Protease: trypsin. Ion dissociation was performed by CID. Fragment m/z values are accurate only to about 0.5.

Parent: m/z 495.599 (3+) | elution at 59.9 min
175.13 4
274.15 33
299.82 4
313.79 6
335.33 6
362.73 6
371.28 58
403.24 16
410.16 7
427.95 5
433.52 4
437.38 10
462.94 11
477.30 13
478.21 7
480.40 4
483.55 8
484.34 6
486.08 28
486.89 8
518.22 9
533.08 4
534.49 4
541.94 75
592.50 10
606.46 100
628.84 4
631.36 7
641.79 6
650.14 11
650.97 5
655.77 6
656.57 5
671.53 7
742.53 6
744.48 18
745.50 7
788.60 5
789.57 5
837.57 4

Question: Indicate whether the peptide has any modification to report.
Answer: Nope.

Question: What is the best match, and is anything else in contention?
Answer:
* SRRPEDIIDEVR (prob. 99%)

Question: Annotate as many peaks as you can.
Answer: 175.13 (y1), 274.15 (y2), 313.79 (b5^2), 371.28 (b6^2), 403.24 (y3), 427.95 (b7^2), 486.08 (y8-H2O^2 or y8-NH3^2), 518.22 (y4), 541.94 (b9^2), 606.46 (b10^2), 631.36 (y5), 655.77 (b11^2), 744.48 (y6), 745.50 (y6 M+1)

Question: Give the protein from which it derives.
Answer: tRNA-2-methylthio-N(6)-dimethylallyladenosine synthase (miaB, A6QGJ1), residues 241 to 252.

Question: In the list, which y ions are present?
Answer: y1, y2, y3, y4, y5 and y6.

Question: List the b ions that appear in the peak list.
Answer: b5, b6, b7, b9, b10 and b11.